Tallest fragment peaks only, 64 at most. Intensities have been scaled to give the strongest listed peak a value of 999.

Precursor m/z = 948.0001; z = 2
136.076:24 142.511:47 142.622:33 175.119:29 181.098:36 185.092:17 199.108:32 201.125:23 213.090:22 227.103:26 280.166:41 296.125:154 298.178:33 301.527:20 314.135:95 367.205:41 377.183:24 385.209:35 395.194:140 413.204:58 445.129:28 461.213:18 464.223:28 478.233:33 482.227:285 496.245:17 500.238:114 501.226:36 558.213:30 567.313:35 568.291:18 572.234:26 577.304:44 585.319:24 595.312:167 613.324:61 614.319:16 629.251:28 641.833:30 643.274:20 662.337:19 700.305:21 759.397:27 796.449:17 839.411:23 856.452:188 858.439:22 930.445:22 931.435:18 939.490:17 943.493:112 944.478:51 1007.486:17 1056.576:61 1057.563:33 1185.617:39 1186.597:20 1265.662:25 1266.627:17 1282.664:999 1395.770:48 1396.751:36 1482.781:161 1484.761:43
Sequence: DPTVSIPELSPPGTEVTR, 99%
Modifications: none | Molecular formula: C82H135N21O30 | Matched intensity: 77% | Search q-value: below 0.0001 | Organism: Homo sapiens | Observed mass: 1893.986 Da | Order not fixed by the main ion series: D1-P2, G13-T17
Assigned peaks: y1+ 175.119, int(PT-H2O) 181.098, a2+ 185.092, int(PT) 199.108, int(TV) 201.125, b2+ 213.090, int(PE) 227.103, int(PTV-H2O) 280.166, b3-H2O+ 296.125, int(PTV) 298.178, b3+ 314.135, a4+ 385.209, b4-H2O+ 395.194, b4+ 413.204, b5-H2O+ 482.227, b5+ 500.238, b6-H2O+ 595.312, b6+ 613.324, y12++ 641.833, y6+ 662.337, y7+ 759.397, b8+ 839.411, y8+ 856.452, parent-NH3++ 939.490, y9+ 943.493, y10+ 1056.576, y11+ 1185.617, y12-NH3+ 1265.662, y12+ 1282.664, y13+ 1395.770, y14+ 1482.781

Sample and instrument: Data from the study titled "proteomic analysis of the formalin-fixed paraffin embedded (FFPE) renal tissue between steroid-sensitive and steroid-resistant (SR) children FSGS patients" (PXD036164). Taxonomy: Homo sapiens. Sample conditions: material: kidney biopsy, formalin-fixed paraffin-embedded; clinical group: focal segmental glomerulosclerosis (children). Protein cleavage by trypsin. Acquisition details: instrument Q Exactive HF, fragmentation HCD.